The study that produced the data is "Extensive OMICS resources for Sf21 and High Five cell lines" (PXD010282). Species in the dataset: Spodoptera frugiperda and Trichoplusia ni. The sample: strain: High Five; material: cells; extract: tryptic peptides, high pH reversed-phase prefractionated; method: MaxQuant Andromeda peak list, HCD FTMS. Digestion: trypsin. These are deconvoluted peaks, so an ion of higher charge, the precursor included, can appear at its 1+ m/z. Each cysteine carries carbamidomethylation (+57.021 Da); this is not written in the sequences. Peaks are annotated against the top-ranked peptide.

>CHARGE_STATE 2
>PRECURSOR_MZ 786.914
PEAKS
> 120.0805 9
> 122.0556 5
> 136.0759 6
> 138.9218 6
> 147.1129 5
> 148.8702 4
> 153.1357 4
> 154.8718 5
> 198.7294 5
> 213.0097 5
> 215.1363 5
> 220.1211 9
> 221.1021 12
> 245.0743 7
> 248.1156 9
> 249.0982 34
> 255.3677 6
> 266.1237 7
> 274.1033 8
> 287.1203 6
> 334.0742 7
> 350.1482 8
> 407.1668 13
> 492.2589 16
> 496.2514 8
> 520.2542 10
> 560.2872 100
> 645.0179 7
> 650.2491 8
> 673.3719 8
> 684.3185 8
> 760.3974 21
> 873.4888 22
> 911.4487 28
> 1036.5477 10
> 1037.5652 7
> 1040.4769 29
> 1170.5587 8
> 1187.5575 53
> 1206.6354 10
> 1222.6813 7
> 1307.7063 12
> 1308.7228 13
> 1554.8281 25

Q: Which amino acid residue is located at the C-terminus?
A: Residue: lysine (K).

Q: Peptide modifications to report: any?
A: No reportable modification.

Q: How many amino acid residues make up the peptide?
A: The peptide is 14 residues long.

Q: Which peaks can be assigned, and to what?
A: 136.08 [imm(Y)], 147.11 [y1], 248.12 [b2-H2O], 249.10 [b2-NH3], 266.12 [b2], 350.15 [b3-NH3], 407.17 [b4-NH3], 520.25 [b5-NH3], 560.29 [y5], 673.37 [y6], 760.40 [y7], 873.49 [y8], 1036.55 [y9], 1307.71 [y12]

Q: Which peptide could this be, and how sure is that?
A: QHTGLYLSLPGCVK 0.99

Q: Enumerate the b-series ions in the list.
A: b2.

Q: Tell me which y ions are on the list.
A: y1, y5, y6, y7, y8, y9 and y12.

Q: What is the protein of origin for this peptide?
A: Endoplasmic reticulum resident protein 29 (LOC113493769, A0A7E5VHB1, Trichoplusia ni), residues 135 to 148.